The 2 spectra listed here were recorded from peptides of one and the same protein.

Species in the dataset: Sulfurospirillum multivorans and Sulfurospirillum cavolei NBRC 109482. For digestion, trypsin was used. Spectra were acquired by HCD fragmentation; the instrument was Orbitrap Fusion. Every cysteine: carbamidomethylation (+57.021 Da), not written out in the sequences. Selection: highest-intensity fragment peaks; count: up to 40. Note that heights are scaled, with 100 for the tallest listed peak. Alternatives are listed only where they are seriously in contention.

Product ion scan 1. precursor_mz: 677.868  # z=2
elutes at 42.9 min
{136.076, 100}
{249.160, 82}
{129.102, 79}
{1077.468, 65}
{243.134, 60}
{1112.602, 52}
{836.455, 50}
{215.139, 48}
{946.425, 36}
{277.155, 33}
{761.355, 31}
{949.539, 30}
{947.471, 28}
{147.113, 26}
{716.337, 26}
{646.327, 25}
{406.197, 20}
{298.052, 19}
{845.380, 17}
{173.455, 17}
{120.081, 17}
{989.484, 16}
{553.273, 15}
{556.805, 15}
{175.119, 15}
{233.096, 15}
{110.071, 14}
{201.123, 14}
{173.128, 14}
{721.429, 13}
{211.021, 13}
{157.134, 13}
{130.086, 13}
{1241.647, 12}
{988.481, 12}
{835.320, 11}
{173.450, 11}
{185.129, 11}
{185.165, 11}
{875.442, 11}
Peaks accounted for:
m/z 136.076: imm. Y
m/z 129.102: y1-18
m/z 243.134: b2
m/z 1112.602: y9
m/z 836.455: y7
m/z 215.139: a2
m/z 949.539: y8
m/z 147.113: y1
m/z 406.197: b3
m/z 556.805: y9(2+)
m/z 721.429: y6
m/z 130.086: y1-17
m/z 1241.647: y10
Match: IEYIDTTLMKK (confidence 99%)
Apparently also in the isolation window: YIMTEYGTGYR [z=2] - y1 175.119, b2 277.155, y5 553.273, y6 716.337, y7 845.380, y8 946.425, y9 1077.468

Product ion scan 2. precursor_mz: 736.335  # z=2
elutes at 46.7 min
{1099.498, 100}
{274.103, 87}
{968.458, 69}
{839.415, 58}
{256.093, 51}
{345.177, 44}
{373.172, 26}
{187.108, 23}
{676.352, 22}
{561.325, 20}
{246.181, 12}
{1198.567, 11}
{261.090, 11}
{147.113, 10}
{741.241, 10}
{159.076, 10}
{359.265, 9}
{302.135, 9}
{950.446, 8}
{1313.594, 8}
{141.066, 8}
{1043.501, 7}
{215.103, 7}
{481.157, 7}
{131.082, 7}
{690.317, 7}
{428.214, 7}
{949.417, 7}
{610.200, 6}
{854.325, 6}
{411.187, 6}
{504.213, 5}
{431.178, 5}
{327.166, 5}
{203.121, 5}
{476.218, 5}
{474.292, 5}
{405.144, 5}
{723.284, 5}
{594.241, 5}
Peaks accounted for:
m/z 1099.498: y9
m/z 274.103: b3
m/z 968.458: y8
m/z 839.415: y7
m/z 256.093: b3-18
m/z 345.177: a4
m/z 373.172: b4
m/z 187.108: int. DV-28
m/z 676.352: y6
m/z 561.325: y5
m/z 246.181: y2
m/z 1198.567: y10
m/z 261.090: int. ME
m/z 147.113: y1
m/z 159.076: b2
m/z 359.265: y3
m/z 302.135: int. SDV
m/z 950.446: y8-18
m/z 1313.594: y11
m/z 141.066: b2-18
m/z 215.103: int. DV
m/z 481.157: int. YDSD
m/z 131.082: a2
m/z 504.213: b5
m/z 431.178: int. DSDI
m/z 476.218: y8-17(2+)
m/z 474.292: y4
Match: ASDVMEYDSDIVK (confidence 99%)

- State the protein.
  Aspartokinase (lysC, A0AA86AMN3, Sulfurospirillum multivorans).

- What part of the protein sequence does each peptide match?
  IEYIDTTLMKK (112-122), ASDVMEYDSDIVK (325-337).

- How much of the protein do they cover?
  24 of the 400 residues, or 6%.